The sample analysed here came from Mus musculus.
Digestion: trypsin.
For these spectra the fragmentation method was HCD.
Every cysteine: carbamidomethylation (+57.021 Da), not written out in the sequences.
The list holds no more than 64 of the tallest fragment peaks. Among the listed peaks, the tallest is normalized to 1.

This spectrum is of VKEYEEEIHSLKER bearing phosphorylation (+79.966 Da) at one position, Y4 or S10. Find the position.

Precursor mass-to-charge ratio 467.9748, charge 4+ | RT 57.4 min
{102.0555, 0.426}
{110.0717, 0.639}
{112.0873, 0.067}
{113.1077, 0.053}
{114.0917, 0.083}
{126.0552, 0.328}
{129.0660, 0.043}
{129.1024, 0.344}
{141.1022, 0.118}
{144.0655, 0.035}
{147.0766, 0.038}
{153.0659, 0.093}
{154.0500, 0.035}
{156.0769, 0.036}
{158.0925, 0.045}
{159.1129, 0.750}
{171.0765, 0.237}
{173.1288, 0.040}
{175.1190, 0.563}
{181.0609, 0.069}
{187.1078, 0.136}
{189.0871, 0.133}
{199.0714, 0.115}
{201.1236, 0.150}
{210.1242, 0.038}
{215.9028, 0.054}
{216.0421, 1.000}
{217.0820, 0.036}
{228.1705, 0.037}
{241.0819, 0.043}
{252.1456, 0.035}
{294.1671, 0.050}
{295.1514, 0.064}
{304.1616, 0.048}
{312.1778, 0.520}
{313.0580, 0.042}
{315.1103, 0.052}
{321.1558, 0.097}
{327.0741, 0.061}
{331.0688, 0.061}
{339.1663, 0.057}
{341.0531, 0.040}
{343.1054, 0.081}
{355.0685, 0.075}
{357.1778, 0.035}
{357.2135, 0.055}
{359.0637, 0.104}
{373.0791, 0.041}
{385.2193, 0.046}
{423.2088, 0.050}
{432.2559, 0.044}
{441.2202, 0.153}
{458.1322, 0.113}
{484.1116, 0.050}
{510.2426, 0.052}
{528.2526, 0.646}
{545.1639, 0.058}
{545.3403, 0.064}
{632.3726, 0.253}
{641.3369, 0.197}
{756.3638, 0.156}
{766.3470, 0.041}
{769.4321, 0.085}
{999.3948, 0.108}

When tested against y6^2+ at 385.2193, y5 at 632.3726 and y6 at 769.4321, the placement at Y4 holds and the placement at S10 does not. The site is Y4, and the peptide is written VKEY(ph)EEEIHSLKER.

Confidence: 0.99
Ion assignments:
mz,ion
175.12,y1
304.16,y2
432.26,y3
545.34,y4
632.37,y5
769.43,y6
385.22,y6^2+
228.17,b2
357.21,b3
158.09,y1-17
102.06,E immonium
110.07,H immonium
112.09,R-17 immonium
216.04,Y(ph) immonium